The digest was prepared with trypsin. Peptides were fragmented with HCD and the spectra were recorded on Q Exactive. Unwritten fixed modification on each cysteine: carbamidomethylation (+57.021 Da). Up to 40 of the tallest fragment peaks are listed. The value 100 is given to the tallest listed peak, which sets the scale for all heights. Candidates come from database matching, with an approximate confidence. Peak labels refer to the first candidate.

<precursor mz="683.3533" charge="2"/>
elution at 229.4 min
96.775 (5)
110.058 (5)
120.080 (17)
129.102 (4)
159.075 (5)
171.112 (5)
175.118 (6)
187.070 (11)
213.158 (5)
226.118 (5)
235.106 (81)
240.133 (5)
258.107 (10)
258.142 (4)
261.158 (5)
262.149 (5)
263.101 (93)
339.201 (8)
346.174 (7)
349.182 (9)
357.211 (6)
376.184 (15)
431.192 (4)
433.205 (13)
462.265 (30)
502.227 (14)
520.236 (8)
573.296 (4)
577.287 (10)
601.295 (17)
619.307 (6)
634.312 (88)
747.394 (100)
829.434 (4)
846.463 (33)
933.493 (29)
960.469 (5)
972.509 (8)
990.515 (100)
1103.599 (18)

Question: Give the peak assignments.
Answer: y1 = 175.118 | y2 = 262.149 | y3 = 349.182 | y4 = 462.265 | y5 = 577.287 | y6 = 634.312 | y7 = 747.394 | y8 = 846.463 | y9 = 933.493 | y10 = 990.515 | y11 = 1103.599 | b2 = 263.101 | b3 = 376.184 | b4 = 433.205 | b5 = 520.236 | b6 = 619.307 | y8-NH3 = 829.434 | y10-H2O = 972.509 | b5-H2O = 502.227 | b6-H2O = 601.295 | a2 = 235.106 | int. LG = 171.112 | int. VI = 213.158 | int. LGS-H2O = 240.133 | int. LGS = 258.142 | int. FL = 261.158 | int. LGSV = 357.211 | Imm-F = 120.080

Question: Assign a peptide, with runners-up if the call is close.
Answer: DFLGSVIGDLSSR (very high, 99%)

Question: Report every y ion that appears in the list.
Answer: y1, y2, y3, y4, y5, y6, y7, y8, y9, y10 and y11.

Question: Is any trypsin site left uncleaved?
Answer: None were missed.

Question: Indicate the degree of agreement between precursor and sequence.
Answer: Compared with the calculated m/z (683.3541), the error amounts to -1.1 ppm.

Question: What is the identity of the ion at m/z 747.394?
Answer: The ion y7 accounts for m/z 747.394: the last 7 residues (IGDLSSR), charge 1+.